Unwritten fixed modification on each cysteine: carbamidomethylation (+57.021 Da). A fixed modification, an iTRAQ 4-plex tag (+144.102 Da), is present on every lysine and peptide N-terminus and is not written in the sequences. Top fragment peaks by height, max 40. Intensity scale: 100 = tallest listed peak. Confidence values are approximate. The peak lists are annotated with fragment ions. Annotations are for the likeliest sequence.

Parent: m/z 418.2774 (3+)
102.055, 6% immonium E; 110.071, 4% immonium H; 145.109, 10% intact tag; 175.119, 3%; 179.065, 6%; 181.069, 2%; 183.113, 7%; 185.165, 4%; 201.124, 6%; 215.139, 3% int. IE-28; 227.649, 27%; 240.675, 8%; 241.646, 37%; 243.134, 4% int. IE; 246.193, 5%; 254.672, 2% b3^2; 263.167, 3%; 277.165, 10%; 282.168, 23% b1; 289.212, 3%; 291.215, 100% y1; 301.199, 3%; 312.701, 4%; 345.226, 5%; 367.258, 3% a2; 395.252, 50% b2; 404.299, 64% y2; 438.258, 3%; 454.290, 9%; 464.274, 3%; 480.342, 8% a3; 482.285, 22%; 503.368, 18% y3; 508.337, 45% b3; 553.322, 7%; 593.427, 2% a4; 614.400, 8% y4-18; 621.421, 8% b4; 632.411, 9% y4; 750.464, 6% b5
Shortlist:
  HLLIEVIK, confident, 99%
Calculated monoisotopic mass: 1251.8158 Da
Mass error: -4.3 ppm
Matched intensity: 68%
Bond coverage: 7 of 7
Protein match: Insulin-like peptide INSL6 (Insl6, Q9QY05)
Residues the ladder does not order: none

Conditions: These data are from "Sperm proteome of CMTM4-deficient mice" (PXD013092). Sample source (organism): Mus musculus. Recorded for this sample: material: sperm; itraq mix: Cmtm4 knockout and wild type. Proteolytic enzyme: trypsin. What were the spectra measured on? Q Exactive.